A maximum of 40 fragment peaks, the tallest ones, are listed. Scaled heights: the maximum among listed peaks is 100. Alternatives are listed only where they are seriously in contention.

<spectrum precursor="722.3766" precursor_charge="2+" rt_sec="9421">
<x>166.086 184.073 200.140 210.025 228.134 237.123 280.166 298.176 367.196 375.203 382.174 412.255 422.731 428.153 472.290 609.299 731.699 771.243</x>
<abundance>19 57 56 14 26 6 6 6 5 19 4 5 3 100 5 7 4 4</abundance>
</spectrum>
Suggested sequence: NIFFSPLSISTAF
Match confidence: good, 90%
Other contenders: nothing close
Mods: none
Molecular formula: C70H102N14O19
Measured neutral mass: 1442.739 Da
Specificity: one end was not made by the enzyme
Residues whose order the peaks leave open: N1-I2, F4-S5, P6-T11
Fragment annotation:
166.086,y1
200.140,a2
228.134,b2
237.123,y2
280.166,internal-SPL-H2O
298.176,internal-SPL
375.203,b3
382.174,internal-FFS
609.299,b5

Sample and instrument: Organism of origin: Salmo salar. Experimental condition: material: blood plasma. Digestion: trypsin. MS/MS acquired on Q Exactive.